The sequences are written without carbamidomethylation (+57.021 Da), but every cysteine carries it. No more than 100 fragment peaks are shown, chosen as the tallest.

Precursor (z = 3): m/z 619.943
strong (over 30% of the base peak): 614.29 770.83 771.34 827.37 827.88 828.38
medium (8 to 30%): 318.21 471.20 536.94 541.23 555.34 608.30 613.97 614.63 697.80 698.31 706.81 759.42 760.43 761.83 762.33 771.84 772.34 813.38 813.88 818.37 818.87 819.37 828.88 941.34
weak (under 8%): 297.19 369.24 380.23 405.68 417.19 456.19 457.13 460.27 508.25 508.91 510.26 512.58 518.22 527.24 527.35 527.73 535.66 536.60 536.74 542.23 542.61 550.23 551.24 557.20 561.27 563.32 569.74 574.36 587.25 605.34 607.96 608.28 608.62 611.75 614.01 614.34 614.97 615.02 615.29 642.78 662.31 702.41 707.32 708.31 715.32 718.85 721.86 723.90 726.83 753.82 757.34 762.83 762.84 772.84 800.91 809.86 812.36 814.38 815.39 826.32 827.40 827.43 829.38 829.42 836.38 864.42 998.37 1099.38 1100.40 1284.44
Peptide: AAQHGMDDDGTGQKQIW - very high, 99%
Modified residues: none | Chemical formula: C77H116N24O28S | Monoisotopic mass: 1856.8112 Da | Source protein: Gelsolin (GSN, P06396) | Residues: 434-450 | Protein's organism: Homo sapiens | Order not fixed by the main ion series: A1-D8
Fragment ions: 318.21 [y2], 471.20 [b9++], 541.23 [b11-H2O++], 614.29 [prec-H2O+++], 697.80 [y12++ or b14-H2O++], 702.41 [y5], 706.81 [b14++], 759.42 [y6], 761.83 [b15-H2O++], 770.83 [b15++], 818.37 [b16-H2O++], 826.32 [b8], 827.37 [b16++], 941.34 [b9], 998.37 [b10], 1099.38 [b11], 1284.44 [b13]

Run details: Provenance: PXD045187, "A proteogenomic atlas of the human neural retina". Biological source: Homo sapiens. Conditions of this sample: material: neural retina; clinical group: healthy (no visual impairment). The peptides come from proteins digested with chymotrypsin. Instrument | timsTOF Pro 2. Fragment masses are of low resolution, good to about 0.5 m/z.